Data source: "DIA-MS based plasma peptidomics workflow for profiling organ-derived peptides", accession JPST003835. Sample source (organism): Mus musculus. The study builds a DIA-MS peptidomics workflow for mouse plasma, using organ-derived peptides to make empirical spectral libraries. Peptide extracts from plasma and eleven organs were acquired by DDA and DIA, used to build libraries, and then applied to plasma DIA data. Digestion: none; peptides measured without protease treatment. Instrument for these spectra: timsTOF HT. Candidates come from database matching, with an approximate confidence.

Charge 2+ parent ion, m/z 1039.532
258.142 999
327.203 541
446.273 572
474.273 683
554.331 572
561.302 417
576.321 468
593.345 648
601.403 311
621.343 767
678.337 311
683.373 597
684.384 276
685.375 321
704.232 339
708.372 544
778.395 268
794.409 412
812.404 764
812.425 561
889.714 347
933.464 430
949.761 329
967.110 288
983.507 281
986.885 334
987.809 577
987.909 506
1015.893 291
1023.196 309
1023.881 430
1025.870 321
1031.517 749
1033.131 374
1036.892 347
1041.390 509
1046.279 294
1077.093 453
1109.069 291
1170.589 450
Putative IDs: {"LVNFFSSLMNLEEKPAPAA": "firm"}
Monoisotopic mass: 2077.0554 Da
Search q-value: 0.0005
Protein: Apolipoprotein A-II (Apoa2, P09813)
Location: 83-101
Taxon: Mus musculus
Observed mass: 2077.049 Da
Fragment annotation: 258.142 is y3 | 621.343 is b5 | 474.273 is b4 | 593.345 is a5 | 683.373 is y7 | 554.331 is y6 | 812.425 is y8 | 708.372 is b6 | 327.203 is b3 | 1170.589 is y11 | 933.464 is y17^2 | 794.409 is y8-18